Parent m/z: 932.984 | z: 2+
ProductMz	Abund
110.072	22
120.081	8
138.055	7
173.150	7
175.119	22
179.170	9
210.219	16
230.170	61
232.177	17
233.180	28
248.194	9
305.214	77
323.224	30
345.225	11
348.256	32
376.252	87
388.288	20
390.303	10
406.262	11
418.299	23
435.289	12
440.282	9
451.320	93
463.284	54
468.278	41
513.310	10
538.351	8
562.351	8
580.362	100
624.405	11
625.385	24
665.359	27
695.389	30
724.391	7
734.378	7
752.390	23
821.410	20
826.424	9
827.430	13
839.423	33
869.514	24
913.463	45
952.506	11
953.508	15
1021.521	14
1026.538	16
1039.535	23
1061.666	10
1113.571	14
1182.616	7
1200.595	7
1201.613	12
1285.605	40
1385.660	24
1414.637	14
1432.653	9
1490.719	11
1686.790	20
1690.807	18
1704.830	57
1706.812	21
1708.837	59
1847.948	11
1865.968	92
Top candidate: [TMTpro]-ASW[Oxidation]SSLSMDEK[TMTpro]
Confidence: 0.90
Formula: C68[13C]14H131N15[15N]4O27S
Bond coverage: 10 of 10
Protein: Cytochrome c oxidase subunit 4 isoform 1, mitochondrial (COX4I1, P13073)
Location: 68-78
Organism: Homo sapiens
Fragment assignments: {"305.214": "whole tag", "348.256": "a1", "376.252": "b1", "435.289": "a2", "451.320": "y1", "463.284": "b2", "562.351": "y2-H2O", "580.362": "y2", "665.359": "b3", "695.389": "y3", "724.391": "a4", "734.378": "b4-H2O", "752.390": "b4", "821.410": "b5-H2O", "826.424": "y4", "839.423": "b5", "913.463": "y5", "952.506": "b6", "1021.521": "b7-H2O", "1026.538": "y6", "1039.535": "b7", "1113.571": "y7", "1285.605": "b9", "1385.660": "y9-NH3", "1414.637": "b10"}

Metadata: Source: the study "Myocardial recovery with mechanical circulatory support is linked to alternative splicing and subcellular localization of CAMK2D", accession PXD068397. Species: Homo sapiens. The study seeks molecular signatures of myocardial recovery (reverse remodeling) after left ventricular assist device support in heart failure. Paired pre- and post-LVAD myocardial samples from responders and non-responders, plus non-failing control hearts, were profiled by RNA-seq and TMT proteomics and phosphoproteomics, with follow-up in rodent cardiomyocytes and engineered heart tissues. Heart tissue reduced/alkylated (TCEP, chloroacetamide), SP3 Lys-C/trypsin digestion, TiO2 then Fe-NTA phosphopeptide enrichment, TMTpro labelling, high-pH reversed-phase fractionation into 12 fractions, nanoLC C18 on Q Exactive HF-X, DDA top15 HCD. Digest: trypsin. The measurements were made on Q Exactive HF-X. Fragment m/z values are singly charged equivalents where a charge could be assigned, and as recorded otherwise.